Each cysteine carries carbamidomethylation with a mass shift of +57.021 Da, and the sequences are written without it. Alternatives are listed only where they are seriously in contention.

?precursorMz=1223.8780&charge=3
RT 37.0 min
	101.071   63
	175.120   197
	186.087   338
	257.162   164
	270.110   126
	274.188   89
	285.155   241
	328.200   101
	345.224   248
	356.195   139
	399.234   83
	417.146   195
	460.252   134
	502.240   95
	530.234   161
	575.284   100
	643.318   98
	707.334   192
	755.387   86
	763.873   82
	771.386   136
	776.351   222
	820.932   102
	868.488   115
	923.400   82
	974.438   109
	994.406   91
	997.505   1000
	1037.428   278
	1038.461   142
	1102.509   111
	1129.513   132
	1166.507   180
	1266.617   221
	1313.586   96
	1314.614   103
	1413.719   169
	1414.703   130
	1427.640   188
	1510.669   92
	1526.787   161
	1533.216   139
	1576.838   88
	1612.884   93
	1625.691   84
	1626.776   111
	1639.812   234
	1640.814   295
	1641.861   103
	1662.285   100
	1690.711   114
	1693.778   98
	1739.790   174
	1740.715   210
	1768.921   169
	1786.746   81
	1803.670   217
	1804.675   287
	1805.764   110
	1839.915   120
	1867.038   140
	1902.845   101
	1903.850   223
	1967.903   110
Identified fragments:
175.12  y1 +R
274.19  y2 +V
345.22  y3 +A
460.25  y4 +D
575.28  y5 +D
186.09  b3 +GGA
285.16  b4 +V
356.20  b5 +A
755.39  b9
997.51  b11 +IE
1266.62  b14 +PGD
257.16  y2-17
328.20  y3-17
1693.78  y31-98^2
270.11  int. PGD
399.23  int. RIE
101.07  imm. Q
Candidate sequences: {"GGAVAADGRIEPGDMLLQVNDVNFENMS[Phospho]NDDAVR": 0.90}
Modified residues: phosphorylation on S28
Formula: C148H238N45O58PS2
Theoretical neutral mass: 3668.6236 Da
Explained intensity: 34%
Precursor neutral mass: 3668.612 Da
Residues whose order the peaks leave open: G1-A3, A6-R9, I10-E11, P12-D14, M15-N29

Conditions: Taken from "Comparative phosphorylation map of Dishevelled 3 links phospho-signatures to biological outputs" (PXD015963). Sample: Homo sapiens. The sample: strain: HEK293T; material: cells, anti-FLAG immunoprecipitate (DVL3 gel band); genotype: FLAG-DVL3 overexpression; treatment: RIPK4 co-expression; extract: TiO2 phosphopeptide enrichment. Protease for the digest: trypsin. For these measurements the instrument was LTQ Orbitrap Elite and fragmentation was done by HCD.